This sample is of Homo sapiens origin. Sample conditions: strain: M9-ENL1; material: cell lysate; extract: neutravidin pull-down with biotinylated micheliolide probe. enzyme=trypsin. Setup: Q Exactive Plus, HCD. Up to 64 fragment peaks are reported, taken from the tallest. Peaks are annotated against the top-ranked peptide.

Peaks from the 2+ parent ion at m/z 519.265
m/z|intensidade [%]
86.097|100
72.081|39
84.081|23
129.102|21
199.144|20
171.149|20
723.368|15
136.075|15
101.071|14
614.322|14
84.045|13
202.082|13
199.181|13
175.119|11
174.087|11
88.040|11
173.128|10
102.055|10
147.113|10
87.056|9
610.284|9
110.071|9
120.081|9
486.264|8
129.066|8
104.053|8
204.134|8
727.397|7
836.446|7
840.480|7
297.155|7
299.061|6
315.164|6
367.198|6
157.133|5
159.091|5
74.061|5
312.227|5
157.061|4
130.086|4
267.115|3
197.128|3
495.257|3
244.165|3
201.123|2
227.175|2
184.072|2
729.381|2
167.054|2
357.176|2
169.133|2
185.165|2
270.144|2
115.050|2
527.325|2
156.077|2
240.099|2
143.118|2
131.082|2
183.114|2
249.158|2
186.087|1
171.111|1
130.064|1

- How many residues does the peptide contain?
  The peptide is 9 residues long.

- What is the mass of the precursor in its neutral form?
  The calculation (m/z − 1.00728) × 2 returns 1036.515 Da.

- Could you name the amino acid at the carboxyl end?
  It is lysine (K).

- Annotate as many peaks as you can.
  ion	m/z
y1	147.113
y2	204.134
y3	367.198
y4	495.257
y5	610.284
y6	723.368
y7	836.446
b2	202.082
b3	315.164
y1-H2O	129.102
y1-NH3	130.086
b2-H2O	184.072
b3-H2O	297.155
a1	87.056
a2	174.087
internal-LDQ	357.176
Imm-Q-NH3	84.045
Imm-K-NH3	84.081
Imm-L/I	86.097
Imm-D	88.040
Imm-Q	101.071
Imm-Y	136.075

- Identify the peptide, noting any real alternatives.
  NSILDQYGK
Match confidence: almost certain, 99%

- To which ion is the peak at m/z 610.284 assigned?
  Ion: y5. m/z: 610.284. Corresponds to the last 5 residues (DQYGK), charge 1+.

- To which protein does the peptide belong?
  Protein ELYS (AHCTF1, Q8WYP5), residues 994 to 1002.